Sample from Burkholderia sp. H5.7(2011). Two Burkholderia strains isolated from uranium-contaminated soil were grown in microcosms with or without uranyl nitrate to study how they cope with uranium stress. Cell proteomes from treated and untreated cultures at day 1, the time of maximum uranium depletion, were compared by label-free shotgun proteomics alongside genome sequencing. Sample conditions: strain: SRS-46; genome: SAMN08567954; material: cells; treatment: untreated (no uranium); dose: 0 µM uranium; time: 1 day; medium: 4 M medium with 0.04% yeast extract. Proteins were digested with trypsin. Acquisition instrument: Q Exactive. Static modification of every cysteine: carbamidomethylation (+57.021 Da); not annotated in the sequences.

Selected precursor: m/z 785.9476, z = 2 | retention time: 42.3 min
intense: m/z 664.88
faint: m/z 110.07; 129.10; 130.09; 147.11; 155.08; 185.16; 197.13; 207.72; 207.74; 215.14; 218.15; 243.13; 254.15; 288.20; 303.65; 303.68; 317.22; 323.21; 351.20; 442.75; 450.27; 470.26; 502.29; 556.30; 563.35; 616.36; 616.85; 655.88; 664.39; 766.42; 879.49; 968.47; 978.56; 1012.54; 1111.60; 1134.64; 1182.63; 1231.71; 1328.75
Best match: EIPPGVVLTYGQVAK
Confidence in the match: tentative
Other possibilities: EIPPGVVITYGQVAK (tentative)
Labelled peaks, assuming the first:
* 147.11 = y1
* 218.15 = y2
* 317.22 = y3
* 502.29 = y5
* 766.42 = y7
* 879.49 = y8
* 978.56 = y9
* 1134.64 = y11
* 1231.71 = y12
* 616.36 = y12++
* 1328.75 = y13
* 664.88 = y13++
* 243.13 = b2
* 129.10 = y1-H2O
* 130.09 = y1-NH3
* 655.88 = y13-H2O++
* 215.14 = a2
* 155.08 = PG internal
* 254.15 = PGV internal
* 351.20 = PPGV internal
* 450.27 = PPGVV internal
* 563.35 = PPGVVL internal